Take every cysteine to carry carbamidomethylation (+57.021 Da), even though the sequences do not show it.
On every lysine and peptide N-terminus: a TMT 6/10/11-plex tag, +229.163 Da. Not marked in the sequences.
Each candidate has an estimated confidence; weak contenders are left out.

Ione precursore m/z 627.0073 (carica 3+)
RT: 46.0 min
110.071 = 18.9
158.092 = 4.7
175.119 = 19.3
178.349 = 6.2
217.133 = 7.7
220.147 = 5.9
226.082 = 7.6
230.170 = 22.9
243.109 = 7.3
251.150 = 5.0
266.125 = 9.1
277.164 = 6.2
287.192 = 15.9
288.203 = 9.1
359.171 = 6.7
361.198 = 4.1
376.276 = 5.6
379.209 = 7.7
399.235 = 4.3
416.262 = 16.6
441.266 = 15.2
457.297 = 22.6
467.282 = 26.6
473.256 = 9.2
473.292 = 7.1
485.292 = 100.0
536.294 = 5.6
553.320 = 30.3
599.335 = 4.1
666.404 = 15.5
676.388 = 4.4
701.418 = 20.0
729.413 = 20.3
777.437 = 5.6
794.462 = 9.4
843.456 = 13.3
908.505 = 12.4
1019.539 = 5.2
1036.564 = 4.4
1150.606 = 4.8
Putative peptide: GPTPFNQNQLHQLR
Probability correct: 0.99
Theoretical neutral mass: 1878.0063 Da
Share of listed intensity explained: 85%
Backbone bonds with an ion: 11 of 13
Annotation: 485.292 b3 | 553.320 y4 | 467.282 b3-18 | 230.170 whole tag | 457.297 a3 | 729.413 b5 | 701.418 a5 | 175.119 y1 | 110.071 Imm-H | 416.262 y3 | 287.192 b1 | 666.404 y5 | 843.456 b6 | 908.505 y7 | 794.462 y6 | 288.203 y2 | 266.125 int HQ | 379.209 int QLH | 243.109 int NQ | 359.171 int PFN | 277.164 y4^2 | 777.437 y6-17 | 536.294 y4-17 | 1019.539 y8-17 | 251.150 int LH | 1150.606 y9 | 158.092 y1-17 | 1036.564 y8 | 399.235 y3-17

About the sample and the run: Species in the dataset: Homo sapiens and Mus musculus. Conditions of this sample: material: patient-derived xenograft tumor; clinical group: ER-positive breast cancer; fraction: 05. Peptides were produced with trypsin as the protease. Instrument and fragmentation method: LTQ Orbitrap, HCD.